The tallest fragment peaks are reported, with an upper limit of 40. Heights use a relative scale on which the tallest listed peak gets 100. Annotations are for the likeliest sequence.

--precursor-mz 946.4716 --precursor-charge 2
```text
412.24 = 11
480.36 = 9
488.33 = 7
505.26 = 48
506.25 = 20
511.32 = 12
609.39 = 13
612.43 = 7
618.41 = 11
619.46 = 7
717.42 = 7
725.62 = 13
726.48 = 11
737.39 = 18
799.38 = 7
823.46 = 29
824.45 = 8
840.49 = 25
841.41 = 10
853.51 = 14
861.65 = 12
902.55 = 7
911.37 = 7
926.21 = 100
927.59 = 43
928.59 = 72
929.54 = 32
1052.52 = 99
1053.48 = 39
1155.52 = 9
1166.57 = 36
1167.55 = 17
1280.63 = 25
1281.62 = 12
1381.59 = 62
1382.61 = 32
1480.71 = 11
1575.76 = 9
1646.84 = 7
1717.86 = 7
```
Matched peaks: y9 at 1052.52, y12 at 1381.59, y9 isotope at 1053.48, y10 at 1166.57, y12 isotope at 1382.61, b8-NH3 at 823.46, b8 at 840.49, y11 at 1280.63, y6 at 737.39, y10 isotope at 1167.55, y5 at 609.39, b5 at 511.32, y11 isotope at 1281.62, y15^2 at 861.65, b7 at 726.48, b4 at 412.24, y13 at 1480.71, b8 isotope at 841.41, y4 at 480.36, b11 at 1155.52, b14 at 1575.76, b8-NH3 isotope at 824.45, y16^2 at 911.37, b15 at 1646.84, b16 at 1717.86, b6 at 612.43
Peptide call: AVQLVTNNPSMQEYAAR
Conf.: confident
Modified residues: none
Elemental formula: C80H130N24O27S
Theoretical neutral mass: 1890.9258 Da
Mass error: +1.5 ppm
Share of listed intensity explained: 58%
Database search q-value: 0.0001
Source protein: Clathrin adaptor alpha/beta/gamma-adaptin appendage Ig-like subdomain domain-containing protein (CHLRE_12g488850v5, A0A2K3D282)
Residues: 483-499
Protein's organism: Chlamydomonas reinhardtii
Precursor neutral mass: 1890.929 Da

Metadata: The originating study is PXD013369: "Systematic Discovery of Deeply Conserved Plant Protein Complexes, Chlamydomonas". Sample organism: Chlamydomonas reinhardtii. Sample details: run type: fraction series; material: whole cells; fraction: 50. The protease here was trypsin. Fragmentation = CID. Low-resolution MS/MS; allow 0.5 m/z on fragment masses.